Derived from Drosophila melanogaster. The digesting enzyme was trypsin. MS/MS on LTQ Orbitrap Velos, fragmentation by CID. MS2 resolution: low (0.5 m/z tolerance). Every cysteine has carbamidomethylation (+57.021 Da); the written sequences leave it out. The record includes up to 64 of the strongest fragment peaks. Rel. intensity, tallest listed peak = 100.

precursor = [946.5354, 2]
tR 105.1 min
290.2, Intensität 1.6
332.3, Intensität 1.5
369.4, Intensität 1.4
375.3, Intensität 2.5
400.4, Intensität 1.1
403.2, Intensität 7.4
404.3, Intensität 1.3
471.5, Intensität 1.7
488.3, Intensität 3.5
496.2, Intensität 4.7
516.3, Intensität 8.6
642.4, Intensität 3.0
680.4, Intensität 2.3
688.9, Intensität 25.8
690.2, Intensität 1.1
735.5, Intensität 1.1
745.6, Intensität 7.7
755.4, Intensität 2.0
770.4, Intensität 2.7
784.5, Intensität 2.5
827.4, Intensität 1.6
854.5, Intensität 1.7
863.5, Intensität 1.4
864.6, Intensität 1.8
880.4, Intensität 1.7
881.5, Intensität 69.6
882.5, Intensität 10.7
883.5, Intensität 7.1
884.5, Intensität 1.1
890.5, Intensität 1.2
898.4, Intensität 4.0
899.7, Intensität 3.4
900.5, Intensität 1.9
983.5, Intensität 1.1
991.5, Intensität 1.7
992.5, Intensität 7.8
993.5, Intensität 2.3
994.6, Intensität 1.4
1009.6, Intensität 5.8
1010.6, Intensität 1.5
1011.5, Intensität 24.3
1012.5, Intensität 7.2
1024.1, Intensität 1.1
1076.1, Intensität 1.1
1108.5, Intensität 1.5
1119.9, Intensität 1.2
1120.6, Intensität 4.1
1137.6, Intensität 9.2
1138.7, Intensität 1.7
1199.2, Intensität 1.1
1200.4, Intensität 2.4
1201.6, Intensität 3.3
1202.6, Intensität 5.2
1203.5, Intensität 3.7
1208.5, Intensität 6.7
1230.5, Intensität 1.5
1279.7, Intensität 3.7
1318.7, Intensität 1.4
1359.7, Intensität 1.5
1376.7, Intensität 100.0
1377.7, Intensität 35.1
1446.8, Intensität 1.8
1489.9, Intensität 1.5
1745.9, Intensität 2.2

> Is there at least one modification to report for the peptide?
None.

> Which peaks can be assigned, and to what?
375.3  a4
403.2  b4
404.3  b4 iso1
488.3  a5
516.3  b5
688.9  y13^2+
745.6  y14^2+
755.4  b8
784.5  y7
881.5  y8
882.5  y8 iso1
883.5  b9
884.5  b9 iso1
992.5  y9-NH3
1009.6  y9
1010.6  y9 iso1
1011.5  b10
1012.5  b10 iso1
1108.5  b11
1120.6  y10-NH3
1137.6  y10
1138.7  y10 iso1
1208.5  y11
1279.7  y12
1318.7  b13
1376.7  y13
1377.7  y13 iso1
1446.8  b14
1745.9  b17

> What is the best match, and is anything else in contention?
  IAFAIPAAQQPPLQEAVK (confident)

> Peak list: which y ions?
y7, y8, y9, y10, y11, y12, y13 and y14.

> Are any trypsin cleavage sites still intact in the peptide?
Zero.